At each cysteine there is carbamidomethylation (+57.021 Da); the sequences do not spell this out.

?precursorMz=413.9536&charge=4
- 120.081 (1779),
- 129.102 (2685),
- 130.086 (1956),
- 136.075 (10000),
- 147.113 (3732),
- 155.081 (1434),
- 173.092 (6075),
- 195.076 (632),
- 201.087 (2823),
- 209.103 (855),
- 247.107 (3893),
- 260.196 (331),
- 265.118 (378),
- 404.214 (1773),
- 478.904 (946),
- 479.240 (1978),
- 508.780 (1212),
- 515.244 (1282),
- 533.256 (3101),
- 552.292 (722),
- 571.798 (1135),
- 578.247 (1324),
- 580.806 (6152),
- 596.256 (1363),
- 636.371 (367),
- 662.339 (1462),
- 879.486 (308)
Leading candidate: AEEYGSHDKTFQIK
Confidence: confident
PTMs: none
Formula: C73H109N19O25
Bond coverage: 9 of 13
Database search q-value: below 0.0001
Taxon: Pseudomonas putida
Observed mass: 1651.785 Da
Residues whose order the peaks leave open: A1-E2, D8-K9, T10-Q12
Annotation:
ion	m/z
imm. F	120.081
y1-H2O+	129.102
y1-NH3+	130.086
imm. Y	136.075
y1+	147.113
a2+	173.092
b2+	201.087
y2+	260.196
y8++	508.780
y9++	552.292
y10-H2O++	571.798
y10++	580.806
y5+	636.371
y11++	662.339
y7+	879.486

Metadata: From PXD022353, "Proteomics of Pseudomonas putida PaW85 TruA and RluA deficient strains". The sample was taken from Pseudomonas putida KT2440. The enzyme used for digestion was trypsin. The experiment used LTQ Orbitrap XL as its mass spectrometer.